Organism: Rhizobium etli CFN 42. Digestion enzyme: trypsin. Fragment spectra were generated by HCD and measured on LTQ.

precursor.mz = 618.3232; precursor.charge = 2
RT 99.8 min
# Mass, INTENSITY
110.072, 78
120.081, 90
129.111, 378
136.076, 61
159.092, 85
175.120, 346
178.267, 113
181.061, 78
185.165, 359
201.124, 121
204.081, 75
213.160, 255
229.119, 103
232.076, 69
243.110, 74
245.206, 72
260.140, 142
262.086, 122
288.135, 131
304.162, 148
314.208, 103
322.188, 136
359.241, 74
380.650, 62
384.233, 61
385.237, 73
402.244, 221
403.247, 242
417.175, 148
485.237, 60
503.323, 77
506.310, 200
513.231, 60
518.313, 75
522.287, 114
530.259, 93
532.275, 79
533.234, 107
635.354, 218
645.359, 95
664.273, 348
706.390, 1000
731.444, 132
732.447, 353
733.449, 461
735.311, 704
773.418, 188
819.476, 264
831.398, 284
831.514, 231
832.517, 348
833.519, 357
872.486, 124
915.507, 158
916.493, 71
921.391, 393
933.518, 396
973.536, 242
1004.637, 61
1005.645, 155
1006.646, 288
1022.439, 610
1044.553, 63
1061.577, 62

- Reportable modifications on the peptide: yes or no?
  None to report.

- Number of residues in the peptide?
  11 residues in total.

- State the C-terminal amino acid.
  Arginine [R].

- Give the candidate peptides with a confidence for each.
  SSQNIAEFAIR 0.99

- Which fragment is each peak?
  120.081 Imm-F | 175.120 y1 | 359.241 y3 | 417.175 b4 | 506.310 y4 | 513.231 b5-NH3 | 522.287 y9-H2O^2 | 530.259 b5 | 635.354 y5 | 706.390 y6 | 819.476 y7 | 915.507 y8-H2O | 916.493 y8-NH3 | 933.518 y8 | 1044.553 y9-NH3 | 1061.577 y9
Likely interfering peptide: VLTWAMENDR [z=2] - 213.160 b2 | 314.208 b3 | 533.234 y4 | 664.273 y5 | 735.311 y6 | 921.391 y7 | 1022.439 y8